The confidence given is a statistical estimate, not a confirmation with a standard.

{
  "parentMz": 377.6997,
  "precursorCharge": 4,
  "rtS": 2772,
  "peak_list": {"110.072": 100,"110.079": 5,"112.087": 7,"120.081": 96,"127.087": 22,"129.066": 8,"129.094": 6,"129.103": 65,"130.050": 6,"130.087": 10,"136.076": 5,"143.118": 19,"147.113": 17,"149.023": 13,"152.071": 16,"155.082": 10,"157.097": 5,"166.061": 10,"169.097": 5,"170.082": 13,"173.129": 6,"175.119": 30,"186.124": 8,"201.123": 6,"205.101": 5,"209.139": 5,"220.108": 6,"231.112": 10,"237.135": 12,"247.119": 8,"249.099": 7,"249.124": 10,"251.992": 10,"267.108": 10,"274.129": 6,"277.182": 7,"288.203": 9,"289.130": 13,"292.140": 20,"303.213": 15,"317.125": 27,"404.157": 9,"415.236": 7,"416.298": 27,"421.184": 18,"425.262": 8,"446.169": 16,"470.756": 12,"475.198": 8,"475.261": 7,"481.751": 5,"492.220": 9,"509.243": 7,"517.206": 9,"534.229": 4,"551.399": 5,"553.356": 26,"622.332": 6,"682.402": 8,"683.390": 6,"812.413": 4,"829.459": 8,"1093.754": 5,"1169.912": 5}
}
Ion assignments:
y1: 147.113
y2: 303.213
y3: 416.298
y4: 553.356
y4^2: 277.182
y5: 682.402
y6: 829.459
y6^2: 415.236
y1-H2O: 129.103
y1-NH3: 130.087
y7-NH3^2: 470.756
b5-NH3: 534.229
a2: 186.124
H immonium: 110.072
R-NH3 immonium: 112.087
F immonium: 120.081
Top hit: NVHEAQFEHLRK, probability 99%
Mass error: +0.4 ppm | Share of listed intensity explained: 47% | Cleavages seen: 6 of 11 | Order not fixed by the main ion series: N1-Q6

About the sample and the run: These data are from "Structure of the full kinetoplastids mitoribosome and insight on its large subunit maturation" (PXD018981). The study's record names Leishmania tarentolae and Trypanosoma cruzi cruzi. The proteins underwent trypsin digestion. The spectra were recorded on Q Exactive.